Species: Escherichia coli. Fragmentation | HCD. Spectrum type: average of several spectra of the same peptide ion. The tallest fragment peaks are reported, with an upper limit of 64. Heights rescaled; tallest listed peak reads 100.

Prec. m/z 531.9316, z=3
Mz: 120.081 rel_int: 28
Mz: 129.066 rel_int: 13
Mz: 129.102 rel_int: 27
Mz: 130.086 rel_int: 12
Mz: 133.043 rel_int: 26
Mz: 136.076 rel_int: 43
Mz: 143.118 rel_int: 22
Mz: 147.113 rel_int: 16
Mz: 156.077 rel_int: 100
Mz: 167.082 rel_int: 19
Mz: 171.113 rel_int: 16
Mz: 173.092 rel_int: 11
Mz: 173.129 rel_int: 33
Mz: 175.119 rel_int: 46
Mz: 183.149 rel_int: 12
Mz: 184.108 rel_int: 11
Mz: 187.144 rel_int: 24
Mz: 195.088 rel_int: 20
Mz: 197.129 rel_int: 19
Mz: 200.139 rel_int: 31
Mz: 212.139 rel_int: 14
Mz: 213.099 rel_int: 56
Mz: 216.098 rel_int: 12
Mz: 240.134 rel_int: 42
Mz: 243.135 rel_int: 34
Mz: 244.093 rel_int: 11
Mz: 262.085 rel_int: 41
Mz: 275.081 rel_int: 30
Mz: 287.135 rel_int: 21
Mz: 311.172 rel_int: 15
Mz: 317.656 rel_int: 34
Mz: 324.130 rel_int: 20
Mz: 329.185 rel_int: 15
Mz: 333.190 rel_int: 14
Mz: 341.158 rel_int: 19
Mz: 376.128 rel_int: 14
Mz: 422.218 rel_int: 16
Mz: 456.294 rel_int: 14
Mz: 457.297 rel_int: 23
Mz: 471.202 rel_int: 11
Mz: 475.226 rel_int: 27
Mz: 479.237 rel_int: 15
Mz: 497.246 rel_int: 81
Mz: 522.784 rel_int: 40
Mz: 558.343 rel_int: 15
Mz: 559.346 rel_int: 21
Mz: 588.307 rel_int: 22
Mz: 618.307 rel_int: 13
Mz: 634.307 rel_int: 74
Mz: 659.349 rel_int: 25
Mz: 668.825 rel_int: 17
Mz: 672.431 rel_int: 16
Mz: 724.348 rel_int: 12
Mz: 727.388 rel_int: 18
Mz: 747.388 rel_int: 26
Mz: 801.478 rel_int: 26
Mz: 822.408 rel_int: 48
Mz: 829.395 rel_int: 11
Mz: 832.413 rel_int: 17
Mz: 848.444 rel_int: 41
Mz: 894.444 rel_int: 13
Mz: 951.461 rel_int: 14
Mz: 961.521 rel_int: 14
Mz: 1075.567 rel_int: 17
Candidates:
- GSLTC[Carbamidomethyl]NLTIHGVQGH [99%]
Mods: carbamidomethylation on C5
Formula: C66H108N22O22S
Intensity explained: 42%
Cleavages seen: 11 of 14
Source protein: Succinyl-diaminopimelate desuccinylase (dapE, P0AED7)
Residues: 179-193
Taxon: Escherichia coli
Order not fixed by the main ion series: G1-L3, G11-V12
Matched peaks:
| m/z | ion |
|---|---|
| 133.043 | imm. C(cam) |
| 156.077 | y1+ |
| 195.088 | y2-H2O+ |
| 213.099 | y2+ |
| 240.134 | b3-H2O+ |
| 311.172 | internal-NLT-H2O |
| 317.656 | y6++ |
| 324.130 | y3-NH3+ |
| 329.185 | internal-NLT |
| 341.158 | y3+ |
| 376.128 | internal-TC[Carbamidomethyl]N |
| 422.218 | y4-H2O+ |
| 497.246 | y5+ |
| 618.307 | y11++ |
| 634.307 | y6+ |
| 668.825 | y12++ |
| 747.388 | y7+ |
| 829.395 | b8-H2O+ |
| 848.444 | y8+ |
| 961.521 | y9+ |
| 1075.567 | y10+ |